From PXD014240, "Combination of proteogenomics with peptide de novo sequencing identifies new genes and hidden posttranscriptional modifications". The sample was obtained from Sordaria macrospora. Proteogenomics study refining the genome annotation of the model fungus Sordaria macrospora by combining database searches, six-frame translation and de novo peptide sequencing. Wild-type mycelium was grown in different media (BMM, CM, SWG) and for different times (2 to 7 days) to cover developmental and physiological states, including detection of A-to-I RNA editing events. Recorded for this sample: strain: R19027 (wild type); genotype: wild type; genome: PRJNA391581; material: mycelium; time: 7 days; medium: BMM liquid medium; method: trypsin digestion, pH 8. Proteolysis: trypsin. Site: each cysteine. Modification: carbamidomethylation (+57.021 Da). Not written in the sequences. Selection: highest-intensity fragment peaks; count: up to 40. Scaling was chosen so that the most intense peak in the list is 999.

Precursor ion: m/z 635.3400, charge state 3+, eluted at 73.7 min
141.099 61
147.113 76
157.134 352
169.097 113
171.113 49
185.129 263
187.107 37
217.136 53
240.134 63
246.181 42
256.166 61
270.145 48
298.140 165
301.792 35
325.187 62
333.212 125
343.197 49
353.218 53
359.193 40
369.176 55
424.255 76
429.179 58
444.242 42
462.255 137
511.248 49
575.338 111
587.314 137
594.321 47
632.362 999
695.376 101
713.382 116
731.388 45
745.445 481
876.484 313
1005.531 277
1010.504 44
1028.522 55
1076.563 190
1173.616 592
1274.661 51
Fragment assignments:
ion	m/z
y1 +K	147.11
y2 +V	246.18
y3 +S	333.21
y4 +E	462.26
y5 +L	575.34
y6 +G	632.36
y7 +L	745.45
y8 +M	876.48
y9 +E	1005.53
y10 +A	1076.56
y11 +P	1173.62
y11^2+	587.31
y12 +T	1274.66
b2 +AL	185.13
b3 +A	256.17
b4 +S	343.20
b8	731.39
b11 +PAE	1028.52
y4-H2O	444.24
b4-H2O	325.19
b5-H2O	424.26
b8-H2O	713.38
b11-H2O	1010.50
a2	157.13
internal-PA	169.10
internal-LG	171.11
internal-SV	187.11
internal-TPA	270.15
internal-PAE	298.14
internal-ASVT	359.19
internal-PAEM	429.18
Likeliest peptide: ALASVTSTPAEMLGLESVK
Conf.: almost certain, 99%
Runners-up: none in contention
Modified residues: none
Formula: C82H142N20O29S
Intensity explained: 91%
Backbone bonds with an ion: 15 of 18
Protein: Amidohydrolase-related domain-containing protein (SMACR_03837, A0A8S9A6Q4)
Organism: Sordaria macrospora
Residues whose order the peaks leave open: A1-L2, V5-S7